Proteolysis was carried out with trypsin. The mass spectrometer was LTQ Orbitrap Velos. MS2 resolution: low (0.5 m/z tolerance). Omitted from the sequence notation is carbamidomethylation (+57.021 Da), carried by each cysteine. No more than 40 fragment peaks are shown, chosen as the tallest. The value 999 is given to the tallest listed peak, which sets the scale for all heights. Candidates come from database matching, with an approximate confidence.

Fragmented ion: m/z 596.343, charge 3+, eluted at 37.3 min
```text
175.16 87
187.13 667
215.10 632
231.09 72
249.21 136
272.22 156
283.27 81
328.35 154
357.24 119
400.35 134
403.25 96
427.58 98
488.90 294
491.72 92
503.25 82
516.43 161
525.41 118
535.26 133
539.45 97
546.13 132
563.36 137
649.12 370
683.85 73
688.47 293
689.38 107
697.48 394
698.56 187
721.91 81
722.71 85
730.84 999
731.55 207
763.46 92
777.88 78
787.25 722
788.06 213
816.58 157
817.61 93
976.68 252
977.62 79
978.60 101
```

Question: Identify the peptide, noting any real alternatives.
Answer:
1. TLIYEVSKRPSGIPAR: near certain, 99%

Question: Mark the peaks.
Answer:
- 730.84: y13++
- 787.25: y14++
- 187.13: a2
- 215.10: b2
- 697.48: y7
- 649.12: y12++
- 698.56: y7 iso1
- 328.35: b3
- 535.26: y10++
- 546.13: b9++
- 357.24: y10+++
- 427.58: y8++
- 491.72: y9++
- 175.16: y1
- 777.88: y14-H2O++

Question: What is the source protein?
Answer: Ig-like domain-containing protein (JEQ12_007517, A0A835ZRY9), residues 235 to 250; the same sequence is also encoded elsewhere (other genes: 1).

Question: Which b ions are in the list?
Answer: b2, b3 and b9.

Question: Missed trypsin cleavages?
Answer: 1, located after K8.

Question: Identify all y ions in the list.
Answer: y1, y7, y8, y9, y10, y12, y13 and y14.